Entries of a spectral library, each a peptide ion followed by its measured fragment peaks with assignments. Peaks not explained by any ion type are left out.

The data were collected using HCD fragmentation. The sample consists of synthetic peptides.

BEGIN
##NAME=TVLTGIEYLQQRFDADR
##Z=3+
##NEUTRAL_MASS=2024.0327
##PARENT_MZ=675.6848
peak;ProductMz;Intensity;Ion
1;120.081;19;imm F
2;136.076;14;imm Y
3;143.118;9;internal-GI-CO
4;158.092;4;y1-NH3
5;171.113;6;internal-GI
6;173.128;100;a2
7;175.119;44;y1
8;187.144;6;internal-LT-CO
9;197.129;4;internal-LT-H2O
10;201.123;41;b2
11;215.139;9;internal-LT
12;254.150;8;internal-LTG-H2O
13;272.160;6;internal-LTG
14;300.156;4;internal-GIE
15;314.208;4;b3
16;361.183;31;y3
17;401.205;4;internal-TGIE
18;623.274;5;y5
19;656.324;15;y10^2
20;720.848;8;y11^2
21;721.348;10;y11^2 M+1
22;777.393;4;y12^2
23;805.900;17;y13^2
24;806.400;19;y13^2 M+1
25;856.424;19;y14^2
26;890.411;4;y7-NH3
27;912.965;18;y15^2
28;1018.464;7;y8-NH3
29;1294.619;4;y10-NH3
END
Confidence in the match: very high

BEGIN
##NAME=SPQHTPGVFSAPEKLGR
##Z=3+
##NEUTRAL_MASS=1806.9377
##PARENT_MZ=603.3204
peak;ProductMz;Intensity;Ion
1;110.071;11;imm H
2;120.081;47;imm F
3;157.097;8;a2
4;175.119;16;y1
5;227.102;8;internal-PE
6;239.114;11;internal-HT
7;350.211;48;y6^2
8;385.729;9;y7^2
9;402.701;8;b8^2
10;473.321;19;y4
11;502.783;8;y9^2
12;551.257;19;b5
13;629.350;15;y12^2
14;699.416;100;y6
15;705.328;11;b7
16;739.400;9;y14-H2O^2
17;770.453;19;y7
18;786.394;9;b8-H2O
19;804.396;28;b8
20;857.486;33;y8
21;1004.552;17;y9
22;1257.698;9;y12
END
Confidence in the match: very high